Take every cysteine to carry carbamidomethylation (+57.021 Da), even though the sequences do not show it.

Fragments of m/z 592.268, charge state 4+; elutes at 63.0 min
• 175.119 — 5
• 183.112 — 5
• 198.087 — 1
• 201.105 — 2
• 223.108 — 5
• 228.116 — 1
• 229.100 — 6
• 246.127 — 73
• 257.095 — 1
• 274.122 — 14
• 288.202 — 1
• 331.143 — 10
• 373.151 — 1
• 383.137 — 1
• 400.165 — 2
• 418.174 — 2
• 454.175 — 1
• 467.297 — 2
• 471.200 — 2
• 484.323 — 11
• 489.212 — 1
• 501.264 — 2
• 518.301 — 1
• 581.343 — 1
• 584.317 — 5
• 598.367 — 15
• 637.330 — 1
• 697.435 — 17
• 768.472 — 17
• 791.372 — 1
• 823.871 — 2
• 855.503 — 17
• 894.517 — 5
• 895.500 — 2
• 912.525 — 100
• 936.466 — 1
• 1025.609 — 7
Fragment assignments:
y1 +R	175.119
y12++	823.871
a2	223.108
Proposed peptides: {"SYEDPKEVM[+15.9949]RWYYGDQQR": "50%", "other": "50%"}
Precursor neutral mass: 2365.043 Da

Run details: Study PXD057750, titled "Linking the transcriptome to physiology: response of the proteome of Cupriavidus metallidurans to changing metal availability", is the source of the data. Biological source: Cupriavidus metallidurans CH34. Sample details: medium: Tris-buffered mineral salt medium with sodium gluconate. Cleavage enzyme: trypsin. Note that the data were acquired on Orbitrap Exploris 480 with HCD fragmentation.